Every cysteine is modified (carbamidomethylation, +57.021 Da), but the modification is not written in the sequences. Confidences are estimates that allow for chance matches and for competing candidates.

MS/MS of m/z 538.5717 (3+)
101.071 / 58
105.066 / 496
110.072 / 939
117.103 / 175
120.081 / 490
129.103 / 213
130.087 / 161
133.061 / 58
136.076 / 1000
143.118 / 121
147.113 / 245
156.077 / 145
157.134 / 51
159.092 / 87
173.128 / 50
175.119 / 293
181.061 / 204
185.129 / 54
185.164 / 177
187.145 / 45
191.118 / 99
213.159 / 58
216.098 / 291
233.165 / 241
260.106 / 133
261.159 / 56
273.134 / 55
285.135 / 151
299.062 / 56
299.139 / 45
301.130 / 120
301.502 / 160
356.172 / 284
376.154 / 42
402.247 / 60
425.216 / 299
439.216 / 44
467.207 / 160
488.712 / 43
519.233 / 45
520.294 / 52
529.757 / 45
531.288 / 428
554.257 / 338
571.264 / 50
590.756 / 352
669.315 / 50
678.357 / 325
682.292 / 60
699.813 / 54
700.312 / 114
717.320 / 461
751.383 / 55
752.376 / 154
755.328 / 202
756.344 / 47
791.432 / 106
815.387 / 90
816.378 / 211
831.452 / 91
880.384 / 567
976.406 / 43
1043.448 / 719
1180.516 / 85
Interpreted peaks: {"y1": 175.12, "y3": 425.22, "y4": 554.26, "y5": 717.32, "y6": 880.38, "y7": 1043.45, "y8": 1180.52, "y8^2": 590.76, "y10^2": 699.81, "b2": 216.10, "b5": 571.26, "y11-NH3^2": 755.33, "internal-HY-CO": 273.13, "internal-FH": 285.14, "internal-HY": 301.13, "internal-AFH": 356.17, "internal-AFHY": 519.23, "imm Q": 101.07, "imm H": 110.07, "imm F": 120.08, "imm Y": 136.08}
Proposed peptides:
1. SQAFHYYYESYR - very strong
Molecular formula: C76H96N18O22
Backbone bonds with an ion: 8 of 11
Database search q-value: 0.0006
Source protein: Intraflagellar transport protein 88 homolog (IFT88, A0A8V0XI38)
Residues: 709-720
Species: Gallus gallus
Measured neutral mass: 1612.693 Da

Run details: The sample: organism: Gallus gallus; fraction: high-pH fraction 7. Enzymatic digestion was performed using trypsin. Fragmentation by HCD; spectra measured on Q Exactive.